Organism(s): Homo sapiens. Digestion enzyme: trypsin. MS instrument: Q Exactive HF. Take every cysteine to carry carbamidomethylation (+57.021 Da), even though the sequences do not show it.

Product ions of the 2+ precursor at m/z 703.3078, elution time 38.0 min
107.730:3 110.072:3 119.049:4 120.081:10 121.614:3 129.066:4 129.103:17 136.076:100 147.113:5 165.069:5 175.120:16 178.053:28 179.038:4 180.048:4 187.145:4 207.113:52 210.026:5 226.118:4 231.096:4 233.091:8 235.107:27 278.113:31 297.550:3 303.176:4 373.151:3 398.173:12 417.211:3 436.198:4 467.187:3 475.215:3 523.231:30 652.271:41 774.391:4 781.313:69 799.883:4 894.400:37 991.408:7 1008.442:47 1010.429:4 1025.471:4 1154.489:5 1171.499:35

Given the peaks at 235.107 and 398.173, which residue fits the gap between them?
gap=163.066; residue=tyrosine (Y); residue mass=163.063

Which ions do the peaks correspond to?
175.120 y1 +R
436.198 y3 +CT
523.231 y4 +S
652.271 y5 +E
781.313 y6 +E
894.400 y7 +L
1008.442 y8 +N
1171.499 y9 +Y
235.107 b2 +AY
398.173 b3 +Y
991.408 y8-17
1154.489 y9-17
207.113 a2
278.113 internal YN
136.076 Imm-Y

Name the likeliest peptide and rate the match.
AYYNLEESCTR
Match confidence: 99%

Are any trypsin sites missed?
There are none.